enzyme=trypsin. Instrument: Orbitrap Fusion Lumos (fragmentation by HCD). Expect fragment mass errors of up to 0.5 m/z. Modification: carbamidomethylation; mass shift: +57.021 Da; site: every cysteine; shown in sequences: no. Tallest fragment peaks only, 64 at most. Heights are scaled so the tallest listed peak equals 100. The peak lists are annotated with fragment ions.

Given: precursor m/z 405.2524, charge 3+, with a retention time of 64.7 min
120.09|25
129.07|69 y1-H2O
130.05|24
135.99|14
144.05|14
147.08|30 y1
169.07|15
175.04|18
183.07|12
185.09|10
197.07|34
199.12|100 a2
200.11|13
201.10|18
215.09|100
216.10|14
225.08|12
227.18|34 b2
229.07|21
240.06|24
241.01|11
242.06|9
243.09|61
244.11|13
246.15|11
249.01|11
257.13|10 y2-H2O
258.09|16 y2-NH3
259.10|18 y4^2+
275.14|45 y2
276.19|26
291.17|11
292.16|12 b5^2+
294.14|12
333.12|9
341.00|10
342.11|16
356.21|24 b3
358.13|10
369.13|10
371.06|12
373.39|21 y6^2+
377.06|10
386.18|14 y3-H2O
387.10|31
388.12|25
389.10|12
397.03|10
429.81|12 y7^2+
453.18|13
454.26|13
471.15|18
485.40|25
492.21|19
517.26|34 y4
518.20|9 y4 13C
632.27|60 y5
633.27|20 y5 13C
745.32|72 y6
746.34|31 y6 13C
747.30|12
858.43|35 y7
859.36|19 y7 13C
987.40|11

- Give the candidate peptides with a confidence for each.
  LLEILDLEKK
Estimated probability: 99%

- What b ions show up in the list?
  b2, b3 and b5.

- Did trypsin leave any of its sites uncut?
  After K9; 1 in total.

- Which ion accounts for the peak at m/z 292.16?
  Assignment for m/z 292.16: b5^2+, i.e. the first 5 residues (LLEIL), charge 2+.